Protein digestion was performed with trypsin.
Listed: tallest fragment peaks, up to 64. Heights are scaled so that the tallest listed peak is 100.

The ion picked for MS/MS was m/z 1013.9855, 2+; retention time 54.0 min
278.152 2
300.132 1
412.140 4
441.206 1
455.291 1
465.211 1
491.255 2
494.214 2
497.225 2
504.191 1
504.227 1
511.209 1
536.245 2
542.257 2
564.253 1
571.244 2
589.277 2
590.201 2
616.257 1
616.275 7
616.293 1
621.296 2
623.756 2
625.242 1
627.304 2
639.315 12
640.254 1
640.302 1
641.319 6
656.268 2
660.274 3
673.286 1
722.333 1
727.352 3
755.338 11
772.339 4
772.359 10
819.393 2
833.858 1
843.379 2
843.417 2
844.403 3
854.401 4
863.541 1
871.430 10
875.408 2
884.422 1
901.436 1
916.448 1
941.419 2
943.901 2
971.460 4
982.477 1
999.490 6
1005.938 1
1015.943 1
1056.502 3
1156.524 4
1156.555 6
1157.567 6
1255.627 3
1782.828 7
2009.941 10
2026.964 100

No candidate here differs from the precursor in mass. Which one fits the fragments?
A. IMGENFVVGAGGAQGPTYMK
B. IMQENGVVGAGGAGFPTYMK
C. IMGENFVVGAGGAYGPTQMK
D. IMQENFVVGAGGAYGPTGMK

B, sequence IMQENGVVGAGGAGFPTYMK. Looking at matched b and y ions, we get 4 for A, 14 for B, 2 for C and 3 for D.

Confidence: confident
Peak assignments: y2 278.152, y3 441.206, y4 542.257, y5 639.315, y7 843.417, y9 971.460, y12 1156.555, y13 1255.627, y18 1782.828, b5 616.275, b6 673.286, b7 772.359, b8 871.430, b10 999.490, b11 1056.502, y5-H2O 621.296, y17-NH3(2+) 819.393, b6-NH3 656.268, b7-NH3 755.338, b8-NH3 854.401, b10-NH3 982.477, parent 2026.964, y12 M+1 1157.567